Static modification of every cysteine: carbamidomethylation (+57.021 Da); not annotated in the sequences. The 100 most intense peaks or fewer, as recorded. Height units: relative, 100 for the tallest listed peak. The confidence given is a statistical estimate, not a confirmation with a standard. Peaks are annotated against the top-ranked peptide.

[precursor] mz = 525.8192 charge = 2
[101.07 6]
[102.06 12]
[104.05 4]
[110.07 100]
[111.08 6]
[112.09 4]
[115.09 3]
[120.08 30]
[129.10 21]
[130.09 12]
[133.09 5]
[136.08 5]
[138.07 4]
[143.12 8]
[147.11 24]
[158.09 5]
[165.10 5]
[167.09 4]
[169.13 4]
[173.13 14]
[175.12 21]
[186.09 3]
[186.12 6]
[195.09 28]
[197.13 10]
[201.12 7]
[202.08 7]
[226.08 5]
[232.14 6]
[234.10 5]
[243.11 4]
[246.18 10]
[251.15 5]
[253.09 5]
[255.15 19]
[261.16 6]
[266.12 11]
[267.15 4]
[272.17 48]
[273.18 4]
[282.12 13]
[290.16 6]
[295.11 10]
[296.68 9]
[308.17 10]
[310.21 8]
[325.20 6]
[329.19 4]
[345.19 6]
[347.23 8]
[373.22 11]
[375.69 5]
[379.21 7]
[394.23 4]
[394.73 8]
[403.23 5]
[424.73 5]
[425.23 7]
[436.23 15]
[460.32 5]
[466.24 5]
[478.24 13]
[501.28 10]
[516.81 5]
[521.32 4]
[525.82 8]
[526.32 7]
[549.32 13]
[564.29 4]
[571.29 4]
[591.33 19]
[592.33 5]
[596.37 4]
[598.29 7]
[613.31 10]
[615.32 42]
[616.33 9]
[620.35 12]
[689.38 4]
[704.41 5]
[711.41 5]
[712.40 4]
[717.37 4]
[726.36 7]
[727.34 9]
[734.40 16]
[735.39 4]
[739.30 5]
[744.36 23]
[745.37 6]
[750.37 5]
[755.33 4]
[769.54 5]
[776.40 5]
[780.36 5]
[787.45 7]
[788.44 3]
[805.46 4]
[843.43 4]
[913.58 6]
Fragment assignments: 147.11 = y1, 246.18 = y2, 347.23 = y3, 460.32 = y4, 913.58 = y9, 195.09 = b2, 282.12 = b3, 478.24 = b5, 591.33 = b6, 704.41 = b7, 805.46 = b8, 403.23 = b8^2+, 129.10 = y1-H2O, 130.09 = y1-NH3, 787.45 = b8-H2O, 394.23 = b8-H2O^2+, 167.09 = a2, 516.81 = precursor-H2O^2+, 525.82 = precursor^2+, 310.21 = int. PVI, 110.07 = immonium H, 111.08 = immonium H isotope, 526.32 = precursor^2+ isotope, 592.33 = b6 isotope, 788.44 = b8-H2O isotope
Possible identities: {"HGSPVILTVK": 0.99}
Error: +0.5 ppm; Explained intensity: 35%; Cleavages seen: 8 of 9; Observed mass: 1049.624 Da

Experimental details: The protease used was trypsin. These are HCD spectra acquired on Q Exactive HF.